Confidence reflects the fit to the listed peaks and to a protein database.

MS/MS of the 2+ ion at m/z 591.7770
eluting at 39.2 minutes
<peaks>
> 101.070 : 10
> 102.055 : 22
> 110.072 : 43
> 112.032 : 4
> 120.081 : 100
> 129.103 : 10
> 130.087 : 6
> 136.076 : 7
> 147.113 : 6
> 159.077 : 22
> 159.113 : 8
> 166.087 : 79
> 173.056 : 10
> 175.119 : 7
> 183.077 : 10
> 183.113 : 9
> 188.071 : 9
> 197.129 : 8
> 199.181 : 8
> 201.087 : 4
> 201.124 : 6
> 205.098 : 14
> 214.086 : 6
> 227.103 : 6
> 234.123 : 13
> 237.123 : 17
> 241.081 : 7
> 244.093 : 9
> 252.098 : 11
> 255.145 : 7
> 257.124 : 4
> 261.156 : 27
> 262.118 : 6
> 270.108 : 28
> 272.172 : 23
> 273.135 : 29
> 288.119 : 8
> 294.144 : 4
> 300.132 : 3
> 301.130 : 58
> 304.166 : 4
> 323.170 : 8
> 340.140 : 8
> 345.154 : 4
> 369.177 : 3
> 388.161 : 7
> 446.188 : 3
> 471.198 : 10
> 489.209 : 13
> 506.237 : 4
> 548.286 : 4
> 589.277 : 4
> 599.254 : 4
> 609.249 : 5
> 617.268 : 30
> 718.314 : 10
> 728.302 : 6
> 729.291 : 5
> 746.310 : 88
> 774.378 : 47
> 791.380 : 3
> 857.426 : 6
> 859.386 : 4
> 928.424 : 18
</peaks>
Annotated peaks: 166.087 (y1); 237.123 (y2); 301.130 (b2); 388.161 (b3); 489.209 (b4); 617.268 (b5); 746.310 (b6); 471.198 (b4-H2O); 599.254 (b5-H2O); 300.132 (b5-H2O++); 728.302 (b6-H2O); 729.291 (b6-NH3); 928.424 (b8-H2O); 273.135 (a2); 589.277 (a5); 718.314 (a6); 159.077 (int. SA); 183.113 (int. IS-H2O); 201.124 (int. IS); 446.188 (int. STQE); 101.070 (imm(Q)); 102.055 (imm(E)); 110.072 (imm(H)); 120.081 (imm(F)); 136.076 (imm(Y))
Top hit: HYSTQEISAF (confidence 0.99)
Mods: none
Monoisotopic mass: 1181.5353 Da
Precursor mass error: +3.5 ppm
Explained intensity: 62%
Specificity: one end was not made by the enzyme
Order taken from the database: H1-Y2, I7-S8

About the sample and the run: Experimental condition: organism: Treponema pedis; material: cell pellet. Proteolytic enzyme: trypsin. Instrument used: Q Exactive.